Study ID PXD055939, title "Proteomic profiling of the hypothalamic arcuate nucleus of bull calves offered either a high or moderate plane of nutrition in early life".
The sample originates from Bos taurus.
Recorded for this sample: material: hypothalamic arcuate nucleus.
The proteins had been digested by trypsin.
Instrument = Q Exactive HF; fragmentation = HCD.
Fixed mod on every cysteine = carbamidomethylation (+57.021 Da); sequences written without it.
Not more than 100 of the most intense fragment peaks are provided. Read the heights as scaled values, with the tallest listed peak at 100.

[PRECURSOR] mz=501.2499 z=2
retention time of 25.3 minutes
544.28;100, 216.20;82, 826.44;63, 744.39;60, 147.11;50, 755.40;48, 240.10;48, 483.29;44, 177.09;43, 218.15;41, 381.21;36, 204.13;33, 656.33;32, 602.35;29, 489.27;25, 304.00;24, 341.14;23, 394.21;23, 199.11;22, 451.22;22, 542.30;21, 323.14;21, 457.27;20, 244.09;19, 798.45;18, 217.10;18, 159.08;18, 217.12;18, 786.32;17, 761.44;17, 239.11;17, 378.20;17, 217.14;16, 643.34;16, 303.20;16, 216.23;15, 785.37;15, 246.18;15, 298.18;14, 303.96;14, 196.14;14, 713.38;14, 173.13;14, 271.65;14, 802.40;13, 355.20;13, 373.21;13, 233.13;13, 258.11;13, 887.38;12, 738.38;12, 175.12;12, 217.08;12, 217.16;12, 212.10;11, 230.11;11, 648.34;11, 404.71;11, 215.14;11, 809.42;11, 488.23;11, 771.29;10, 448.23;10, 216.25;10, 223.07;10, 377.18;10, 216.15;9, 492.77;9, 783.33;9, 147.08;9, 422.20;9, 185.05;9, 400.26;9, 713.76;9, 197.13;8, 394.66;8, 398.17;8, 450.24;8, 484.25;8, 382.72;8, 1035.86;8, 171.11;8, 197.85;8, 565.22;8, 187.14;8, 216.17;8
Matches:
#1 EQTVYYAK - near certain, 99%
Formula: C46H68N10O15
Calculated mass: 1000.4866 Da
Precursor mass error: -1.3 ppm
Explained intensity: 24%
Bond coverage: 6 of 7
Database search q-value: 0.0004
Protein's organism: Bos taurus
Fragment annotation: y1 = 147.11, y2 = 218.15, y3 = 381.21, y4 = 544.28, y5 = 643.34, y6 = 744.39, b2 = 258.11, b2-H2O = 240.10, b3-H2O = 341.14, a2 = 230.11, internal YYA = 398.17